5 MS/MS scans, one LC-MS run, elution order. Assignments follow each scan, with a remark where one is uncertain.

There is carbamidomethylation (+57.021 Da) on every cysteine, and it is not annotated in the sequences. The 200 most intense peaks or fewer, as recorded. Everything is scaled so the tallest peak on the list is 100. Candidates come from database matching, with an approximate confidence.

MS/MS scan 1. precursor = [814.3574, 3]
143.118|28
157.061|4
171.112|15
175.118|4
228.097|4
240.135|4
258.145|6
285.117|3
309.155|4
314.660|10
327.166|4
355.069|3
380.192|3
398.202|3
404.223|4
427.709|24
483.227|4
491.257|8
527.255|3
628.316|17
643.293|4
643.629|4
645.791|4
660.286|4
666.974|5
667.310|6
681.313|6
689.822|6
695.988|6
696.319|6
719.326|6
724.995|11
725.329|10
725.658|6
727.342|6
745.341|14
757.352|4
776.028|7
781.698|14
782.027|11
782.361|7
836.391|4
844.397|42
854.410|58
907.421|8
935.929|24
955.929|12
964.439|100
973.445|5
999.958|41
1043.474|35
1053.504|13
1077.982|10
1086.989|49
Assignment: GLSSAGGGS[+79.9663]PHREDAQPEHSASAR (confidence 0.99)
Peak labels:
175.118	y1
404.223	y4
491.257	y5
628.316	y6
314.660	y6²⁺
757.352	y7
854.410	y8
427.709	y8²⁺
1053.504	y10
527.255	y10²⁺
727.342	y13²⁺
844.397	y15²⁺
171.112	b2
258.145	b3
836.391	y8-H2O
483.227	y9-NH3²⁺
907.421	y17-H3PO4²⁺
935.929	y18-H3PO4²⁺
964.439	y19-H3PO4²⁺
999.958	y20-H3PO4²⁺
1043.474	y21-H3PO4²⁺
1086.989	y22-H3PO4²⁺
240.135	b3-H2O
327.166	b4-H2O
398.202	b5-H2O
645.791	b14-H3PO4²⁺
681.313	b15-H3PO4²⁺
745.341	b16-H3PO4²⁺
143.118	a2
781.698	prec-H3PO4³⁺
782.027	prec-H3PO4³⁺ iso1
782.361	prec-H3PO4³⁺ iso2

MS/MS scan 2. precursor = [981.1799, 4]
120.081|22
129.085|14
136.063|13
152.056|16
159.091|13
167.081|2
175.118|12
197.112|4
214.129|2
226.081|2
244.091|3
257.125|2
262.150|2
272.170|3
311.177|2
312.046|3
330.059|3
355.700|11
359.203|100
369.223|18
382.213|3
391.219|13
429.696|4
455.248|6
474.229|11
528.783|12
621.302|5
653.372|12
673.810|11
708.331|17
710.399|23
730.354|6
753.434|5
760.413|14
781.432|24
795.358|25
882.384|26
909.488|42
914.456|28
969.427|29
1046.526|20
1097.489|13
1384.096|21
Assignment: GRPASLAGAQFGGSGLEDRPSSGSWGS[+79.9663]GDQSSSSFDPSR (confidence 0.25); alternatively GRPASLAGAQFGGSGLEDRPSSGS[+79.9663]WGSGDQSSSSFDPSR (confidence 0.25); alternatively GRPASLAGAQFGGSGLEDRPSS[+79.9663]GSWGSGDQSSSSFDPSR (confidence 0.25); alternatively GRPASLAGAQFGGSGLEDRPS[+79.9663]SGSWGSGDQSSSSFDPSR (confidence 0.20)
Too few site-determining ions to place the modification firmly.
Peak labels (best match):
175.118	y1
262.150	y2
359.203	y3
474.229	y4
621.302	y5
708.331	y6
795.358	y7
969.427	y9
1097.489	y10
214.129	b2
653.372	b7
710.399	b8
355.700	b8²⁺
781.432	b9
391.219	b9²⁺
909.488	b10
455.248	b10²⁺
528.783	b11²⁺
914.456	b19²⁺
753.434	a9
244.091	internal DQ
257.125	internal GAQ
120.081	imm. F
159.091	imm. W

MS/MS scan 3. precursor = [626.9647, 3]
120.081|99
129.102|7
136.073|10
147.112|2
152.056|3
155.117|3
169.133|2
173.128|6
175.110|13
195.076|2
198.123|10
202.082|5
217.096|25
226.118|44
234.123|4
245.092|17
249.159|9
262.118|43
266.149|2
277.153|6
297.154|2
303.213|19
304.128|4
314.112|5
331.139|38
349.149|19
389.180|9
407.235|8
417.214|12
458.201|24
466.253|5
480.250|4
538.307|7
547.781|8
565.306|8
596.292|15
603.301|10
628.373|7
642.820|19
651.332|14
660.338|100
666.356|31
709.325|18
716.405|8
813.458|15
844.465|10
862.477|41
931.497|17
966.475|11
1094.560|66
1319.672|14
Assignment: FNSLPQYS[+79.9663]PVTFDRK (confidence 0.99)
Peak labels:
147.112	y1
303.213	y2
565.306	y4
666.356	y5
862.477	y7
709.325	y11²⁺
262.118	b2
349.149	b3
129.102	y1-H2O
844.465	y7-H2O
931.497	y8-H3PO4
466.253	y8-H3PO4²⁺
1094.560	y9-H3PO4
547.781	y9-H3PO4²⁺
1319.672	y11-H3PO4
660.338	y11-H3PO4²⁺
245.092	b2-NH3
331.139	b3-H2O
234.123	a2
198.123	internal PQ-CO
202.082	internal NS
226.118	internal PQ
389.180	internal PQY
120.081	imm. F
136.073	imm. Y

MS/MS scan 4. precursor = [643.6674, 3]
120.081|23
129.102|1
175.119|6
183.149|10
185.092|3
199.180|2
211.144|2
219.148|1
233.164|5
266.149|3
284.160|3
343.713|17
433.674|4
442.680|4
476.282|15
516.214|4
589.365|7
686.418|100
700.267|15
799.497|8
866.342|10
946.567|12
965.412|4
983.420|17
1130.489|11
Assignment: GDKGY[+79.9663]VPSVFIPISTIR (confidence 0.99)
Peak labels:
175.119	y1
476.282	y4
589.365	y5
686.418	y6
343.713	y6²⁺
799.497	y7
946.567	y8
700.267	b6
442.680	b8²⁺
983.420	b9
1130.489	b10
866.342	b8-H2O
433.674	b8-H2O²⁺
965.412	b9-H2O
183.149	internal IP-CO
185.092	internal PS
211.144	internal IP
266.149	internal VPS-H2O
284.160	internal VPS
120.081	imm. F

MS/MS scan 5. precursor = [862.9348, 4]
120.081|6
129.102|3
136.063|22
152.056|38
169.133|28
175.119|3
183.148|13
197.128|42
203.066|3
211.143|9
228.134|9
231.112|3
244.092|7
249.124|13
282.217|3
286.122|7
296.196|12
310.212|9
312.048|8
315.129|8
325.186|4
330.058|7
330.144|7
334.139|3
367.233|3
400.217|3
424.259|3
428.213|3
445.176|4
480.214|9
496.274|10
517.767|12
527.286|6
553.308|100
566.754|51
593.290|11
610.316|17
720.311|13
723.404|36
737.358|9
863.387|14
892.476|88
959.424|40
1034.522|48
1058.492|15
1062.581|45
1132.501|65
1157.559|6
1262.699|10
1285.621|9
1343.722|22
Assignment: ATMAQNENVVVQPVVAENIPVIPLSDS[+79.9663]PPPSR (confidence 0.90)
Peak labels:
175.119	y1
553.308	y5
720.311	y6
1132.501	y10
566.754	y10²⁺
959.424	b9
1058.492	b10
1157.559	b11
1285.621	b12
737.358	y7-H3PO4
1034.522	y10-H3PO4
517.767	y10-H3PO4²⁺
1343.722	y13-H3PO4
286.122	b3-H2O
169.133	internal PV-CO
183.148	internal IP-CO
197.128	internal PV
203.066	internal SD
211.143	internal IP
228.134	internal VQ
244.092	internal NE
296.196	internal PVV
310.212	internal IPV
315.129	internal AEN
325.186	internal VQP
367.233	internal PVVA
428.213	internal AENI
496.274	internal PVVAE
610.316	internal PVVAEN

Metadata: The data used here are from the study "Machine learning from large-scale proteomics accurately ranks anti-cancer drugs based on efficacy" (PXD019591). Organism(s): Homo sapiens. Conditions of this sample: material: cancer cell line. The digestion used trypsin. Spectra from Q Exactive Plus.